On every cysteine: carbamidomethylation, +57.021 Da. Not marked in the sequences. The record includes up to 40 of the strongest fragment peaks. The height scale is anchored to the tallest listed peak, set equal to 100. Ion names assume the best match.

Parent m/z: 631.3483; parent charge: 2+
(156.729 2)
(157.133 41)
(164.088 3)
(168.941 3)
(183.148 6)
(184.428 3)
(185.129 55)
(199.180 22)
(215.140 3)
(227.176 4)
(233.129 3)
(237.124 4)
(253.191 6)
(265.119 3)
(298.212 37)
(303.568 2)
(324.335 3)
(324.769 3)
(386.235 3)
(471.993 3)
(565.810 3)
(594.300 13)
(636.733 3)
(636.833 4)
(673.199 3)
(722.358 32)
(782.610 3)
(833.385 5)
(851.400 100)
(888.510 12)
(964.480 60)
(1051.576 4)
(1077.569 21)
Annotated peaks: 594.300: y5+; 722.358: y6+; 851.400: y7+; 964.480: y8+; 1077.569: y9+; 185.129: b2+; 298.212: b3+; 833.385: y7-H2O+; 157.133: a2+; 199.180: LL-CO internal; 227.176: LL internal
Candidates:
  ALLIEQFNTGR	99%
Mods: none
Formula: C56H92N16O17
Precursor mass error: -0.5 ppm
Matched intensity: 83%
Backbone bonds with an ion: 5 of 10
Source protein: Small ribosomal subunit protein eS8 (rps-8, P48156)
Organism: Caenorhabditis elegans
Precursor neutral mass: 1260.682 Da
Termini: one end was not made by the enzyme

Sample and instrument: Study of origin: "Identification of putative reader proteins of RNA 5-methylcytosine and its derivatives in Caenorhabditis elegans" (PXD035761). Sample organism: Caenorhabditis elegans. The sample: material: whole worm lysate, RNA bait pulldown; time: gravid adult; medium: NGM plates with E. coli HB101. Digestion of the proteins employed trypsin. The instrument was Q Exactive. Where isotope peaks gave a fragment's charge, it was converted to its singly charged m/z.